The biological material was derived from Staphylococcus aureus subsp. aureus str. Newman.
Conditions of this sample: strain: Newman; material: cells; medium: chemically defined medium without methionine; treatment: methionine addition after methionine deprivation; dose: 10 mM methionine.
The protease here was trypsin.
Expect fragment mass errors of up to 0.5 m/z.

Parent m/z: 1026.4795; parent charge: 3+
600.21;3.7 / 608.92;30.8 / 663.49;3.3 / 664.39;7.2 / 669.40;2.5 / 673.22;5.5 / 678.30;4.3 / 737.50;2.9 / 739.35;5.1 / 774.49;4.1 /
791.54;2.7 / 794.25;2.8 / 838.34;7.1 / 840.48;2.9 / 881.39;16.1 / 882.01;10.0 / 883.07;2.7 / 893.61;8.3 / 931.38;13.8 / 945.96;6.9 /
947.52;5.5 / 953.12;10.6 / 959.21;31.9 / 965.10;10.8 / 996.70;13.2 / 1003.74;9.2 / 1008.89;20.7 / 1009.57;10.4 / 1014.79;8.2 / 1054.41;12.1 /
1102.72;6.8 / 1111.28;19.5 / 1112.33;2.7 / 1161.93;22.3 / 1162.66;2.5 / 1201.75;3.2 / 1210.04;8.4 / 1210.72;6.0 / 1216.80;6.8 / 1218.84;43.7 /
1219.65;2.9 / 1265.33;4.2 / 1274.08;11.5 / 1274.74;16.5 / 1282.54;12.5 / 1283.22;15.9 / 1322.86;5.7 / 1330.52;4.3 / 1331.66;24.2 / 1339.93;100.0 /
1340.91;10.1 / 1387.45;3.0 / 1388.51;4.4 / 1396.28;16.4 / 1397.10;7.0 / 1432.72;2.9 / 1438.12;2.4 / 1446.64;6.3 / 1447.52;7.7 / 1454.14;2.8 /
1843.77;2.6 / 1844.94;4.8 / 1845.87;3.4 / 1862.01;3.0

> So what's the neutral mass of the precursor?
With 1.00728 as the proton mass, (m/z − 1.00728) × 3 = 3076.417 Da.

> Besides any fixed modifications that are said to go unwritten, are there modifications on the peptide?
Yes: a heavy SILAC label on K24 and a heavy SILAC label on K27.

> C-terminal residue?
It is lysine (K).

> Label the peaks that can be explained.
663.49 -> y5 | 791.54 -> y6 | 1216.80 -> y10 | 608.92 -> y10(2+) | 881.39 -> y15(2+) | 945.96 -> y16(2+) | 996.70 -> y17(2+) | 1054.41 -> y18(2+) | 1111.28 -> y19(2+) | 1161.93 -> y20(2+) | 1218.84 -> y21(2+) | 1282.54 -> y22(2+) | 1339.93 -> y23(2+) | 893.61 -> y23(3+) | 1396.28 -> y24(2+) | 1446.64 -> y25(2+) | 965.10 -> y25(3+) | 774.49 -> y6-NH3 | 739.35 -> b7-NH3 | 840.48 -> b8-NH3 | 1843.77 -> b17-H2O | 931.38 -> b17(2+) or y24(3+) | 959.21 -> y25-H2O(3+) or y25-NH3(3+) | 1210.04 -> y21-NH3(2+) or y21-H2O(2+) | 1274.08 -> y22-NH3(2+) or y22-H2O(2+)

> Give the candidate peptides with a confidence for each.
ANTLNQNTNDTESSNQEPSLQQDK[+8.0142]EQK[+8.0142] - 0.99

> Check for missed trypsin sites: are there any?
The peptide contains none.

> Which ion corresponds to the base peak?
mz=1339.93; ion=y23(2+); description=the last 23 residues (NQNTNDTESSNQEPSLQQDKEQK), charge 2+

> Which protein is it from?
Uncharacterized protein (NWMN_2525, A0A0H3KJ48), residues 36 to 62.

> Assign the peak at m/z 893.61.
Peak at m/z 893.61, assigned y23(3+): the last 23 residues (NQNTNDTESSNQEPSLQQDKEQK), charge 3+.